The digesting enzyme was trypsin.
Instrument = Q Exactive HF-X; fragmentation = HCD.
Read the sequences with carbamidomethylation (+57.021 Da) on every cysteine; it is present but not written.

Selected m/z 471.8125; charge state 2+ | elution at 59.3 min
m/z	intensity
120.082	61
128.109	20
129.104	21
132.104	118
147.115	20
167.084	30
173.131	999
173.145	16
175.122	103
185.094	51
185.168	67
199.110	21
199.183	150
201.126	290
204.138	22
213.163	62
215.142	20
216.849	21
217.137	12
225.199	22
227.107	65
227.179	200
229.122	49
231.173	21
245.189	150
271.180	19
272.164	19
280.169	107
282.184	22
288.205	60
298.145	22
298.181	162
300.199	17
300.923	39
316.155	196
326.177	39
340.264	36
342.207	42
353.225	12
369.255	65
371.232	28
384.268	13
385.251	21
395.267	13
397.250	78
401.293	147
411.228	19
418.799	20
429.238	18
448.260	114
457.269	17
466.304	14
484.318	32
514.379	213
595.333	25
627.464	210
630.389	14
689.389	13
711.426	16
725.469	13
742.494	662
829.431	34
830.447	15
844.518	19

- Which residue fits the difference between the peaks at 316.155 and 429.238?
  The difference is 113.083, which corresponds to leucine or isoleucine (L/I), residue mass 113.084.

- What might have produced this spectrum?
  SLDLLLLR (0.90)

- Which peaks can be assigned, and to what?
  173.131	a2
175.122	y1
199.183	int LL-CO
201.126	b2
227.179	int LL
229.122	int LD
271.180	y2-NH3
288.205	y2
298.145	b3-H2O
316.155	b3
340.264	int LLL
342.207	int LDL
384.268	y3-NH3
401.293	y3
411.228	b4-H2O
429.238	b4
514.379	y4
627.464	y5
725.469	y6-NH3
742.494	y6